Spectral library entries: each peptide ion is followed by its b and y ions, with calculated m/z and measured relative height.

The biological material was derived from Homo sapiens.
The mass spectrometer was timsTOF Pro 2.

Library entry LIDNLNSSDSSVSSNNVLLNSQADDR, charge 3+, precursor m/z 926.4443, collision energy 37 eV
BEGIN PEAKS
476.210/61% [y4]
622.815/69% [y11++]
683.372/62% [b6]
691.301/79% [y6]
805.344/61% [y7]
857.436/41% [b8]
918.428/45% [y8]
1031.512/100% [y9]
1130.580/55% [y10]
1146.527/57% [b11]
1245.596/32% [b12]
END PEAKS

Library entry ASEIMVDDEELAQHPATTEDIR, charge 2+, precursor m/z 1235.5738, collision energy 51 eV
BEGIN PEAKS
288.119/57% [b3]
288.203/89% [y2]
532.244/43% [b5]
746.339/91% [b7]
902.458/100% [y8]
1039.517/54% [y9]
1480.739/59% [y13]
END PEAKS

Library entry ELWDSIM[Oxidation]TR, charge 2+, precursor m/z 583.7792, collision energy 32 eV
BEGIN PEAKS
423.202/25% [y3]
429.213/28% [b3]
536.286/22% [y4]
544.240/47% [b4]
623.318/64% [y5]
738.345/100% [y6]
924.424/44% [y7]
END PEAKS

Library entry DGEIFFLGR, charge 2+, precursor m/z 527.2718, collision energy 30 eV
BEGIN PEAKS
302.098/91% [b3]
345.224/39% [y3]
415.182/22% [b4]
492.293/100% [y4]
639.361/79% [y5]
752.445/52% [y6]
881.488/29% [y7]
938.509/38% [y8]
END PEAKS

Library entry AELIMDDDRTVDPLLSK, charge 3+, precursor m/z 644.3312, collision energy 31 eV
BEGIN PEAKS
314.171/62% [b3]
347.229/10% [y3]
427.255/26% [b4]
460.313/29% [y4]
514.809/40% [y9++]
557.366/24% [y5]
558.296/19% [b5]
629.836/22% [y11++]
630.300/3% [b11++]
672.393/24% [y6]
687.349/17% [y12++]
752.869/100% [y13++]
809.411/44% [y14++]
865.953/39% [y15++]
930.475/10% [y16++]
END PEAKS

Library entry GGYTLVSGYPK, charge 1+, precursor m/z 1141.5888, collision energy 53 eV
BEGIN PEAKS
244.166/79% [y2]
464.250/88% [y4]
492.245/45% [b5]
551.282/100% [y5]
591.314/97% [b6]
650.351/96% [y6]
735.367/63% [b8]
898.430/66% [b9]
995.483/78% [b10]
END PEAKS

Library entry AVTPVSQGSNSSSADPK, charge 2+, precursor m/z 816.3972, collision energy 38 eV
BEGIN PEAKS
272.160/100% [b3]
683.372/44% [b7]
691.326/60% [y7]
805.369/34% [y8]
949.422/85% [y10]
1077.481/51% [y11]
1202.565/56% [b13]
1360.634/88% [y14]
END PEAKS

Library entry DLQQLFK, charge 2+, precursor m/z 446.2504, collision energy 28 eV
BEGIN PEAKS
294.181/87% [y2]
357.177/55% [b3]
407.265/100% [y3]
485.235/46% [b4]
535.324/57% [y4]
663.382/58% [y5]
745.388/34% [b6]
776.466/45% [y6]
END PEAKS